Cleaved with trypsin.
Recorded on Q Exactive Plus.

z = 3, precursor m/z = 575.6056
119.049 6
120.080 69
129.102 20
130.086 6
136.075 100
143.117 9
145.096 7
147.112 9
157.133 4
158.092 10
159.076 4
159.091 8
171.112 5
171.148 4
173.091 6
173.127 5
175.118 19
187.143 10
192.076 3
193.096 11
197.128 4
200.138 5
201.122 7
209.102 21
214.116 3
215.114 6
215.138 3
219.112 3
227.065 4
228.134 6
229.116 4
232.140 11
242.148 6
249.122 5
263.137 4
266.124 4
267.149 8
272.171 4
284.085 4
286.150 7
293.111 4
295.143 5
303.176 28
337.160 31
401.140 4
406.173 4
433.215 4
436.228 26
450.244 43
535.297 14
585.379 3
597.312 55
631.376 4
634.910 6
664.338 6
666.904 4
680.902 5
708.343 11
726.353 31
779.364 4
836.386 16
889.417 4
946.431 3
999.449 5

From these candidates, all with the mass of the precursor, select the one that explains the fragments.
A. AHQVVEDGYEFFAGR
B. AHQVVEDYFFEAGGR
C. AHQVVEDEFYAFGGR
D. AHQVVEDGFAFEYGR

Answer: A
Count the b and y ions that match: 16 for A, 9 for B, 9 for C and 11 for D.

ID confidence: 99%
Peak labels:
  136.075 imm(Y)
  120.080 imm(F)
  597.312 y5
  450.244 y4
  337.160 b3
  726.353 y6
  303.176 y3
  436.228 b4
  209.102 b2
  175.118 y1
  836.386 b8
  535.297 b5
  232.140 y2
  708.343 y6-H2O
  158.092 y1-NH3
  267.149 internal FF-CO
  201.122 internal VE-CO
  286.150 y3-NH3
  228.134 internal QV
  664.338 b6
  215.114 y2-NH3
  295.143 internal FF
  999.449 b9
  200.138 internal QV-CO
  266.124 internal HQ
  889.417 y7
  293.111 internal YE
  433.215 y4-NH3
  229.116 internal VE
  779.364 b7
  219.112 internal FA
  946.431 y8